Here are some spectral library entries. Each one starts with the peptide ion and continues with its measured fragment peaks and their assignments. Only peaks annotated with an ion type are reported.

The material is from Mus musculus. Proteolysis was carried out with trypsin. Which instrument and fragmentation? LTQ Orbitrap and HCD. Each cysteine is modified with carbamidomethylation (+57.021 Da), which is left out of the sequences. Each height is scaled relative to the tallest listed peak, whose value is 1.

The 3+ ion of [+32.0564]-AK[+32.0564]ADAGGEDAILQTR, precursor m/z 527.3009
158.0923 [0.03] y1-NH3
159.0766 [0.03] int. AD-CO
175.1190 [0.11] y1
187.0719 [0.05] int. AD
225.6615 [0.06] b4++
242.1509 [0.03] int. LQ
259.1377 [0.07] y2-NH3
276.1663 [0.10] y2
289.6911 [0.08] b6++
302.0973 [0.03] int. GED
318.2023 [0.08] b7++
382.7224 [0.12] b8++
386.2148 [0.04] y3-H2O
387.1980 [0.06] y3-NH3
404.2253 [0.31] y3
431.2339 [0.06] b9-H2O++
440.2367 [0.41] b9++
450.3165 [0.18] b4
475.7563 [0.04] b10++
500.2810 [0.05] y4-NH3
517.3093 [1.00] y4
521.3549 [0.10] b5
578.3743 [0.17] b6
630.3938 [0.38] y5
635.3964 [0.28] b7
701.4305 [0.20] y6
736.4427 [0.05] a8
764.4392 [0.18] b8
816.4561 [0.15] y7
861.4592 [0.05] b9-H2O
879.4666 [0.59] b9
950.5027 [0.34] b10
1063.5901 [0.04] b11
P(correct): 0.90